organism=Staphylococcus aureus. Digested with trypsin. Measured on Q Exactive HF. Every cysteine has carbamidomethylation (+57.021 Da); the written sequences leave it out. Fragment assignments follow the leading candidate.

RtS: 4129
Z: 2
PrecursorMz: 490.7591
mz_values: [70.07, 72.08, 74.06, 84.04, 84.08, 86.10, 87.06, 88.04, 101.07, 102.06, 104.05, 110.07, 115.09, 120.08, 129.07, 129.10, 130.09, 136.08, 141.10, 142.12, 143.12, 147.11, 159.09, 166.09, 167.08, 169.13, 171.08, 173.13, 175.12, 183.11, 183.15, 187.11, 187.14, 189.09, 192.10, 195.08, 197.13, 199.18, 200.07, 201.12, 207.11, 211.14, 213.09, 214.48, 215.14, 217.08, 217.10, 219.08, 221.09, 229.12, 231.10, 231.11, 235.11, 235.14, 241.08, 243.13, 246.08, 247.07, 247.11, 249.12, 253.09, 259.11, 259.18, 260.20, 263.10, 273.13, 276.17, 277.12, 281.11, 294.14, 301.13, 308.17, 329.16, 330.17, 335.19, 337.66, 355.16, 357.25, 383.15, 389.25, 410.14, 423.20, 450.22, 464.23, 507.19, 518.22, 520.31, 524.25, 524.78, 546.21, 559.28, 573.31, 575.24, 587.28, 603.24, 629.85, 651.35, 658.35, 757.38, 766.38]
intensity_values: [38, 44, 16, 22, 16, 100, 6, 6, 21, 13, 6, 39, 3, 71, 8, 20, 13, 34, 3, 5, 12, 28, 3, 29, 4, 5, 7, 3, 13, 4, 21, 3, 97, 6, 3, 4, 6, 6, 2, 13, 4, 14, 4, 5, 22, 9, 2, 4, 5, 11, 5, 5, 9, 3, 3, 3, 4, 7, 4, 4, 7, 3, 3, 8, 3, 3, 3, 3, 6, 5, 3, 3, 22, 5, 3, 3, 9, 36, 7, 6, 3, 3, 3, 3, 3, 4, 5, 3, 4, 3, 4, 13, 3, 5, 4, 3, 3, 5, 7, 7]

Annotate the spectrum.
86.10 L/I immonium
187.14 a2
70.07 P immonium
357.25 y3
136.08 Y immonium
147.11 y1
215.14 b2
129.10 y1-H2O
74.06 a1
84.08 K-NH3 immonium
130.09 y1-NH3
260.20 y2
766.38 y6
197.13 b2-H2O
88.04 D immonium
104.05 M immonium
520.31 y4
330.17 b3
507.19 internal-DMYP
410.14 internal-DMY
651.35 y5

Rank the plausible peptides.
TLDMYPIK (99%)

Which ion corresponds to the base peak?
Ion: L/I immonium. m/z: 86.10. Corresponds to the immonium ion of leucine or isoleucine.

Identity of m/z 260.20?
m/z 260.20 is labelled y2, which refers to the last 2 residues (IK), charge 1+.

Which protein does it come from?
Uncharacterized lipoprotein SAV0441 (lpl5, Q99WG1), residues 45 to 52; number of other genes with the same peptide: 8.

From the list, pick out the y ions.
y1, y2, y3, y4, y5 and y6.